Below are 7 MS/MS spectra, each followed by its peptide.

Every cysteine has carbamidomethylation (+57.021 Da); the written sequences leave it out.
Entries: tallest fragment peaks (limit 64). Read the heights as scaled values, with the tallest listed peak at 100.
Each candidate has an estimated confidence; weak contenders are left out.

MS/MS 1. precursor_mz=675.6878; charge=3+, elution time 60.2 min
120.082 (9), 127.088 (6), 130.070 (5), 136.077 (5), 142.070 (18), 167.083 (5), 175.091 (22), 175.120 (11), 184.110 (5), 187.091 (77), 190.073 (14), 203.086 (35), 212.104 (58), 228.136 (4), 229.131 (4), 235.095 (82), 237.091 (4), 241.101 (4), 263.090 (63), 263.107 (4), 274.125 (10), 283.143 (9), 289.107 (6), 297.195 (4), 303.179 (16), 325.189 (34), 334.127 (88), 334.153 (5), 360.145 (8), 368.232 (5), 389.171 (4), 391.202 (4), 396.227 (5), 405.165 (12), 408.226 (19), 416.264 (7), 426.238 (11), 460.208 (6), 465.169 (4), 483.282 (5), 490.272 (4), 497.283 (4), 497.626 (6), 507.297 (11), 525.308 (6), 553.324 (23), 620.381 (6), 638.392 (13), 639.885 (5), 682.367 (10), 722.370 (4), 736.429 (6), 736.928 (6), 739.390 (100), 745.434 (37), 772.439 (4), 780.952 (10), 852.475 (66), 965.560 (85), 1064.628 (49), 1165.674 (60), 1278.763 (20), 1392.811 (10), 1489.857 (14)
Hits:
* MMAMAPNLTVLIGEHIGAR: 0.99
Formula: C87H149N25O24S3
Precursor mass error: +2.3 ppm
Cleavages seen: 16 of 18
Peak identities: 175.120 y1 +R; 303.179 y3 +GA; 416.264 y4 +I; 553.324 y5 +H; 682.367 y6 +E; 739.390 y7 +G; 852.475 y8 +I; 965.560 y9 +L; 483.282 y9^2; 1064.628 y10 +V; 1165.674 y11 +T; 1278.763 y12 +L; 639.885 y12^2; 1392.811 y13 +N; 1489.857 y14 +P; 745.434 y14^2; 780.952 y15^2 +A; 263.090 b2 +MM; 334.127 b3 +A; 465.169 b4 +M; 229.131 y2-NH3; 736.429 y14-H2O^2; 772.439 y15-NH3^2; 235.095 a2; 175.091 internal MA-CO; 184.110 internal PN-CO; 203.086 internal MA; 212.104 internal PN; 228.136 internal NL; 274.125 internal AMA; 283.143 internal APN; 325.189 internal PNL; 396.227 internal APNL; 405.165 internal MAMA; 426.238 internal PNLT; 525.308 internal PNLTV; 638.392 internal PNLTVL; 736.928 y14-H2O^2+i

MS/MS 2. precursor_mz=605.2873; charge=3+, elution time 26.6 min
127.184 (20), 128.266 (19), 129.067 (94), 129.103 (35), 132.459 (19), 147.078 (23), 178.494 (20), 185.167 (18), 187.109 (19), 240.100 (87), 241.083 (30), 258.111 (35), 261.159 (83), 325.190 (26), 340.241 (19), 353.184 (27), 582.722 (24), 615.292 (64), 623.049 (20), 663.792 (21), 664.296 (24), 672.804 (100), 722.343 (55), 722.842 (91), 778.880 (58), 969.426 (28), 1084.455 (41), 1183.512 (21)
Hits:
* EQIVDTSHREWGDNK: 0.90
Formula: C76H116N24O28
Precursor mass error: +0.5 ppm
Cleavages seen: 5 of 14
Peak identities: 261.159 y2 +NK; 615.292 y10^2; 672.804 y11^2 +D; 722.343 y12^2 +V; 778.880 y13^2 +I; 258.111 b2 +EQ; 129.103 y1-H2O; 663.792 y11-H2O^2; 664.296 y11-NH3^2; 240.100 b2-H2O; 241.083 b2-NH3; 353.184 b3-H2O; 722.842 y12^2+i

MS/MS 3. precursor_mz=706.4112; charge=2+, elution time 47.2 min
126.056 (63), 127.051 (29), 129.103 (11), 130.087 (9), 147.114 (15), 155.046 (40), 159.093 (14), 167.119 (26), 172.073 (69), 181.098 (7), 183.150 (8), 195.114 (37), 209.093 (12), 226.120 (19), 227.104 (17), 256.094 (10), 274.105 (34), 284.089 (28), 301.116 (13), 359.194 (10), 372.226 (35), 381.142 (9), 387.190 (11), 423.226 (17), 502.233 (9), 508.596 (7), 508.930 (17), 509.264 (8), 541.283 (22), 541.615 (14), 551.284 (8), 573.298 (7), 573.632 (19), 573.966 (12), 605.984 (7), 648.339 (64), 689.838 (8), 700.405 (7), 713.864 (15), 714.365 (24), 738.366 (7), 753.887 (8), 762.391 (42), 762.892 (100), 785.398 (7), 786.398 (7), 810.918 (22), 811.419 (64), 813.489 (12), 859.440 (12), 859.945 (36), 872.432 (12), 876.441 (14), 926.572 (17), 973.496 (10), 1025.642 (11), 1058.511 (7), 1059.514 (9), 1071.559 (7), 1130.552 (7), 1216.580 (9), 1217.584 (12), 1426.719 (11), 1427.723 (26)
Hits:
* TGDIVLIQSLPQK: 0.90
Formula: C63H110N16O20
Precursor mass error: -0.3 ppm
Cleavages seen: 7 of 12
Peak identities: 147.114 y1 +K; 372.226 y3 +PQ; 700.405 y6 +QSL; 813.489 y7 +I; 926.572 y8 +L; 1025.642 y9 +V; 274.105 b3 +TGD; 387.190 b4 +I; 129.103 y1-H2O; 130.087 y1-NH3; 256.094 b3-H2O; 359.194 a4

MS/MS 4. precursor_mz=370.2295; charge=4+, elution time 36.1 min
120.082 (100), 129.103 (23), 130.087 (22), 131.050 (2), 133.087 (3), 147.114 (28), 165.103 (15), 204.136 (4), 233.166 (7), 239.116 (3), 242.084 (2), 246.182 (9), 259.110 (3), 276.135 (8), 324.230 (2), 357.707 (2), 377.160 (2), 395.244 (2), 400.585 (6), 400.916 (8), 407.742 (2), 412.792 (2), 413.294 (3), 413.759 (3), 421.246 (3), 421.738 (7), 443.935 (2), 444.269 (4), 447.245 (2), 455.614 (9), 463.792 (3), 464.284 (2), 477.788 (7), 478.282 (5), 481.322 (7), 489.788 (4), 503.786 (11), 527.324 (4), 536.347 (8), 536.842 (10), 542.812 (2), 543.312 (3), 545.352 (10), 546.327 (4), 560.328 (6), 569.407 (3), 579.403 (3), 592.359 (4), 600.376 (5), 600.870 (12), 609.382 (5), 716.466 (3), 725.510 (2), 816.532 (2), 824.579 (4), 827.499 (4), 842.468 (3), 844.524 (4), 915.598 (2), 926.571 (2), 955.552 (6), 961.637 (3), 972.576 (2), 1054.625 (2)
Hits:
* LFQQHVRPLLVK: 0.99
Formula: C70H116N20O15
Precursor mass error: -2.7 ppm
Cleavages seen: 11 of 11
Peak identities: 147.114 y1 +K; 246.182 y2 +V; 569.407 y5 +PLL; 725.510 y6 +R; 824.579 y7 +V; 412.792 y7^2; 961.637 y8 +H; 481.322 y8^2; 545.352 y9^2 +Q; 609.382 y10^2 +Q; 455.614 y11^3 +F; 503.786 b8^2; 560.328 b9^2 +L; 129.103 y1-H2O; 130.087 y1-NH3; 536.842 y9-NH3^2; 600.870 y10-NH3^2; 233.166 a2; 276.135 internal FQ; 324.230 internal PLL; 120.082 Imm-F

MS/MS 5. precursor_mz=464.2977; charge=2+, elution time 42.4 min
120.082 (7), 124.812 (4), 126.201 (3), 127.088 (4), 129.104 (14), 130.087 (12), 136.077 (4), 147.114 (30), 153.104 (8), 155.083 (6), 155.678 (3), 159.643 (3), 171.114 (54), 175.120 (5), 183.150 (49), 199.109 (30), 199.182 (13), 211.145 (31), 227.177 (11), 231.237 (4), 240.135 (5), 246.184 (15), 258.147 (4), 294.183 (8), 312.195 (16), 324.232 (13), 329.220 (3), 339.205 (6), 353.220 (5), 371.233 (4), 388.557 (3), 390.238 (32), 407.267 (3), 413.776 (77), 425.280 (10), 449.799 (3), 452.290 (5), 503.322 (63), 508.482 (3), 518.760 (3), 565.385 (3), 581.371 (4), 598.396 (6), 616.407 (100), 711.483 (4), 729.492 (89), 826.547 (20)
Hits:
* TPLLLGSVK: 0.99
Formula: C43H78N10O12
Precursor mass error: +0.8 ppm
Cleavages seen: 7 of 8
Peak identities: 147.114 y1 +K; 246.184 y2 +V; 390.238 y4 +GS; 503.322 y5 +L; 616.407 y6 +L; 729.492 y7 +L; 826.547 y8 +P; 413.776 y8^2; 199.109 b2 +TP; 312.195 b3 +L; 425.280 b4 +L; 129.104 y1-H2O; 130.087 y1-NH3; 598.396 y6-H2O; 711.483 y7-H2O; 294.183 b3-H2O; 407.267 b4-H2O; 171.114 a2; 183.150 internal PL-CO; 199.182 internal LL-CO; 211.145 internal PL; 227.177 internal LL; 240.135 internal LGS-H2O; 258.147 internal LGS; 324.232 internal PLL; 371.233 internal LLGS; 581.371 internal PLLLGS

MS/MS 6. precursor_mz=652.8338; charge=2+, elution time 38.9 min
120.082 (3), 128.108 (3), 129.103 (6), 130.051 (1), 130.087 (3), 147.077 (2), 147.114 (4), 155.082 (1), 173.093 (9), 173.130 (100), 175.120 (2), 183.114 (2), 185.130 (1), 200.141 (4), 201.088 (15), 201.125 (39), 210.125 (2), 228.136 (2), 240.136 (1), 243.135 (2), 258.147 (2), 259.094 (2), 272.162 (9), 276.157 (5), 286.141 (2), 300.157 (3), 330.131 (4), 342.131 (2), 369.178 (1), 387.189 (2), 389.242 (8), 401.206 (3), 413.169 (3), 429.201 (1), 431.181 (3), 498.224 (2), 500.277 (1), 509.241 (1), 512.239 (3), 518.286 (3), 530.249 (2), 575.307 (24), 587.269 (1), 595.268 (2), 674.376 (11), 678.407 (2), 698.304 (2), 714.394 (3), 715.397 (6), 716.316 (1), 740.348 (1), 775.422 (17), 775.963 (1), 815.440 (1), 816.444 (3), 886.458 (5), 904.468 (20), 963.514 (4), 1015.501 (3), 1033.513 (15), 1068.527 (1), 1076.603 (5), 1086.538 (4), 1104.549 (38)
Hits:
* SIAEETVGELEK: 0.99
Formula: C55H93N13O23
Precursor mass error: +1.8 ppm
Cleavages seen: 10 of 11
Peak identities: 147.114 y1 +K; 276.157 y2 +E; 389.242 y3 +L; 518.286 y4 +E; 575.307 y5 +G; 674.376 y6 +V; 775.422 y7 +T; 904.468 y8 +E; 1033.513 y9 +E; 1104.549 y10 +A; 201.125 b2 +SI; 272.162 b3 +A; 401.206 b4 +E; 530.249 b5 +E; 129.103 y1-H2O; 130.087 y1-NH3; 258.147 y2-H2O; 500.277 y4-H2O; 886.458 y8-H2O; 1015.501 y9-H2O; 1086.538 y10-H2O; 183.114 b2-H2O; 512.239 b5-H2O; 173.130 a2; 173.093 internal AE-CO; 185.130 internal IA; 201.088 internal AE; 243.135 internal EL; 259.094 internal EE; 286.141 internal VGE; 300.157 internal GEL; 330.131 internal AEE; 387.189 internal ETVG; 429.201 internal GELE; 431.181 internal AEET

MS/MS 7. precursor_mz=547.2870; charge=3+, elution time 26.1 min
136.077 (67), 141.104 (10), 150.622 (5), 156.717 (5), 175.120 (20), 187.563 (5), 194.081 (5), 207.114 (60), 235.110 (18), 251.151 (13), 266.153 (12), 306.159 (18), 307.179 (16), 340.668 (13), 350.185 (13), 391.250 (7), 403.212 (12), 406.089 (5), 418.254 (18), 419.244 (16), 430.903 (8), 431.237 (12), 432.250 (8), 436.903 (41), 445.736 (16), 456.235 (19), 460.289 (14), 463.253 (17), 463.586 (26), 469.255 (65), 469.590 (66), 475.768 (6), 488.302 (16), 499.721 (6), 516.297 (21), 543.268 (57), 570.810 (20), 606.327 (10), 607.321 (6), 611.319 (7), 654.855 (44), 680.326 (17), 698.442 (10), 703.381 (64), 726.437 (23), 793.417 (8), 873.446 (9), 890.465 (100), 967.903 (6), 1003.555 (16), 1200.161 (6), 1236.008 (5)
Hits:
* YAPPAHLPLHSGSHR: 0.99
Formula: C74H110N24O19
Precursor mass error: +0.8 ppm
Cleavages seen: 11 of 14
Peak identities: 175.120 y1 +R; 456.235 y4 +GSH; 543.268 y5 +S; 680.326 y6 +H; 340.668 y6^2; 793.417 y7 +L; 890.465 y8 +P; 445.736 y8^2; 1003.555 y9 +L; 570.810 y10^2 +H; 606.327 y11^2 +A; 654.855 y12^2 +P; 436.903 y12^3; 703.381 y13^2 +P; 469.255 y13^3; 235.110 b2 +YA; 873.446 y8-NH3; 207.114 a2; 251.151 internal HL; 266.153 internal APP; 306.159 internal PAH; 403.212 internal PPAH; 419.244 internal PAHL; 516.297 internal PPAHL; 136.077 Imm-Y; 469.590 y13^3+i

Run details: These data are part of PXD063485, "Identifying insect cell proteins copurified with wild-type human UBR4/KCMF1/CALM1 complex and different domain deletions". Sample origin: Trichoplusia ni. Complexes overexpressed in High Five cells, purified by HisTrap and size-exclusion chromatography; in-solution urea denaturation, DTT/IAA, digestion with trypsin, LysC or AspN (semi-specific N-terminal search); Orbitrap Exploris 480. The sample: strain: High Five cells; material: purified recombinant human UBR4/KCMF1/CALM1 complex with copurified insect proteins; extract: HisTrap affinity and size-exclusion purification. The proteins underwent trypsin digestion. For these measurements the instrument was Orbitrap Exploris 480 and fragmentation was done by HCD.